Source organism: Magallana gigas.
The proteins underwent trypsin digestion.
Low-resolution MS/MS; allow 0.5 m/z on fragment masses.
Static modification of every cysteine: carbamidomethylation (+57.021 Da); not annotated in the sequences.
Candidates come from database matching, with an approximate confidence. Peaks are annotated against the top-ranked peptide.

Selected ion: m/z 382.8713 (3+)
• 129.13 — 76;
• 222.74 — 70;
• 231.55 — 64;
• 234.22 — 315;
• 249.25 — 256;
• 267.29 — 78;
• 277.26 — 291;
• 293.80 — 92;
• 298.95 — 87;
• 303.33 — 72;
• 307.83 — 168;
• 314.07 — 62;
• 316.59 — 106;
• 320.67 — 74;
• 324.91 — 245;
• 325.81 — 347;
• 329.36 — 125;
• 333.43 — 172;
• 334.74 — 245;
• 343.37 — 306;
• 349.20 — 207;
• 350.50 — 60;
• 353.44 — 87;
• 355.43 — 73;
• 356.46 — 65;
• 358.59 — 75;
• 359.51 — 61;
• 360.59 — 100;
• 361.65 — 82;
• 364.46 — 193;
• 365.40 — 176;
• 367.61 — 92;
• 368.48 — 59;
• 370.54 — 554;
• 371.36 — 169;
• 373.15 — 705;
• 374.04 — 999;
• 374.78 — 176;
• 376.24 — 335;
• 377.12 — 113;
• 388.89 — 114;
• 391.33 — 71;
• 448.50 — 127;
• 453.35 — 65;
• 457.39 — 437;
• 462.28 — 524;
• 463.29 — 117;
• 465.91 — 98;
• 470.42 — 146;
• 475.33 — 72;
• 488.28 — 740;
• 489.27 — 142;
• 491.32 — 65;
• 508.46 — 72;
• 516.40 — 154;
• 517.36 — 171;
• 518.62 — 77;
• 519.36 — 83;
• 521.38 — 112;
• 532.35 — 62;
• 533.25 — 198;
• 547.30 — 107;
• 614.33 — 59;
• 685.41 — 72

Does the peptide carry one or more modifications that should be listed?
Modifications to report: none.

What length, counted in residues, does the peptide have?
10 amino acid residues.

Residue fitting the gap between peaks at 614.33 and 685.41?
The spacing of 71.08 matches alanine (A), whose residue mass is 71.04.

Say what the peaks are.
y2 +SK at 234.22, y3 +D at 349.20, y4 +I at 462.28, y5 +A at 533.25, y5 2+ at 267.29, y7 2+ +NE at 388.89, y8 2+ +E at 453.35, y9 2+ +K at 517.36, b5 at 614.33, b5 2+ at 307.83, b6 +A at 685.41, b8 2+ +ID at 457.39, y1-H2O at 129.13, b6 2+ or a3 at 343.37, y4 M+1 at 463.29

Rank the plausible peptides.
1. LKENEAIDSK	firm, 99%

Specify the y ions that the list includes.
y2, y3, y4, y5, y7, y8 and y9.

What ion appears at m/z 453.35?
The m/z 453.35 peak is y8 2+, meaning the last 8 residues (ENEAIDSK), charge 2+.

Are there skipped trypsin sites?
1 altogether: after K2.

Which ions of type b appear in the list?
b5, b6 and b8.